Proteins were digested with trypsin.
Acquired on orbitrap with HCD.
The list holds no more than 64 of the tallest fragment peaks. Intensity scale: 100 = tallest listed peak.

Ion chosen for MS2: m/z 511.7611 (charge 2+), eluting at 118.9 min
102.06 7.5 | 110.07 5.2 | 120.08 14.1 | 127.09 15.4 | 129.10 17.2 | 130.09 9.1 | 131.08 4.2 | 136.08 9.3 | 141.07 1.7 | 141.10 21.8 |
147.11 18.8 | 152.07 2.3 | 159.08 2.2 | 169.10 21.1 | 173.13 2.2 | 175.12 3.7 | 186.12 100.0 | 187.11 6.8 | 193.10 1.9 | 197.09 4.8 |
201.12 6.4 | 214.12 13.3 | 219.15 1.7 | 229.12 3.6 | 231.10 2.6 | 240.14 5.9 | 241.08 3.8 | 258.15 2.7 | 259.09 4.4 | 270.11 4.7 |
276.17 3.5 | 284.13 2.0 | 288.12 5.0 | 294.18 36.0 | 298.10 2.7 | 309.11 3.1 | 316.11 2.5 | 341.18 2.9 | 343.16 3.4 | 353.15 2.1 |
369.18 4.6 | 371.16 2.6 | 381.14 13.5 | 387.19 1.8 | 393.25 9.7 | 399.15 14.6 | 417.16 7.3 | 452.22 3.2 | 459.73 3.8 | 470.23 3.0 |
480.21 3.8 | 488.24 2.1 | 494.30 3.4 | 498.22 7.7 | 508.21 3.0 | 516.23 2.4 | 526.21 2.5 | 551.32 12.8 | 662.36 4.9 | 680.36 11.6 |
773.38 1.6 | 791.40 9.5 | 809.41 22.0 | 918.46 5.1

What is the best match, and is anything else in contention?
#1 NVEEGTVFK (99%)

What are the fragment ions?
immonium E: 102.06
immonium F: 120.08
y1-H2O: 129.10
y1-NH3: 130.09
internal GT-CO: 131.08
internal GT-H2O: 141.07
y1: 147.11
internal GT: 159.08
internal TV-CO: 173.13
a2: 186.12
b2-NH3: 197.09
internal TV: 201.12
b2: 214.12
internal VE: 229.12
internal EE-CO: 231.10
internal GTV-H2O: 240.14
internal EE-H2O: 241.08
internal GTV: 258.15
internal EE: 259.09
internal EGT-H2O: 270.11
y2-H2O: 276.17
internal EGT: 288.12
y2: 294.18
internal EEG-H2O: 298.10
internal EEG: 316.11
b3: 343.16
internal EGTV: 387.19
y3: 393.25
internal EEGT: 417.16
y4: 494.30
y5: 551.32
y6-H2O: 662.36
y6: 680.36
y7-H2O: 791.40
y7: 809.41

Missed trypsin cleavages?
Count: 0.

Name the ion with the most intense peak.
The ion a2 gives the peak at m/z 186.12; it corresponds to the first 2 residues (NV), charge 1+, minus CO.

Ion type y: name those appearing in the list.
y1, y2, y3, y4, y5, y6 and y7.